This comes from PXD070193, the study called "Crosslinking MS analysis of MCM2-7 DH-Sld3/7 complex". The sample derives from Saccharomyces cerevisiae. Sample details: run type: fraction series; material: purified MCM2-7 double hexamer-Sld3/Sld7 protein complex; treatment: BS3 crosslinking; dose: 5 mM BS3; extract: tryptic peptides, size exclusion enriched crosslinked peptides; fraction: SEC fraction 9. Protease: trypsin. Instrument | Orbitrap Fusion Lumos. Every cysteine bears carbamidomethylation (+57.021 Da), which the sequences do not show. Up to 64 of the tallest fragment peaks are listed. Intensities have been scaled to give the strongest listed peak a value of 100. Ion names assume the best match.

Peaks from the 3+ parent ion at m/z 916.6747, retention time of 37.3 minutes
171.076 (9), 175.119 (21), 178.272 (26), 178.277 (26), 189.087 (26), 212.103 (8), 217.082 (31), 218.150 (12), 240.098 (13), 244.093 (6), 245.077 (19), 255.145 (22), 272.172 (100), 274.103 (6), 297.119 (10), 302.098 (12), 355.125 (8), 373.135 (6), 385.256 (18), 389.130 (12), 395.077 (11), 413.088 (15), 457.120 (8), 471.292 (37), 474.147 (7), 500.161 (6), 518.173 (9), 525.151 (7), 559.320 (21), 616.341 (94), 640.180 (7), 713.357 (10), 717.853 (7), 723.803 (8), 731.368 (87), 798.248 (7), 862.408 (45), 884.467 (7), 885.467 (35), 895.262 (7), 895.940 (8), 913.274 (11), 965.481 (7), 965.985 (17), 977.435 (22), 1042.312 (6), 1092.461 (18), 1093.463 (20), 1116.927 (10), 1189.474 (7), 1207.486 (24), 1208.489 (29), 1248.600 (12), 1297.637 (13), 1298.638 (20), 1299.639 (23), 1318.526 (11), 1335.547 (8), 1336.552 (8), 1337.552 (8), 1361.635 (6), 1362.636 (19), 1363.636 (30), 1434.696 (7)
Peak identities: 175.119 (y1), 272.172 (y2), 385.256 (y3), 559.320 (y5), 616.341 (y6), 217.082 (b2), 274.103 (b3), 413.088 (b4), 798.248 (b8), 913.274 (b9), 1042.312 (b10), 255.145 (y2-NH3), 713.357 (y7-NH3), 1189.474 (y11-NH3), 395.077 (b4-H2O), 895.262 (b9-H2O), 189.087 (a2), 355.125 (int(DEQ-H2O)), 373.135 (int(DEQ)), 474.147 (int(QDDD))
Call: SEGDEGQADEDEQQDDDMNGSSLPR plus an aluminium ion in place of three protons (+23.958 Da), site not determined
Assignment confidence: 0.40
Lower-ranked matches: none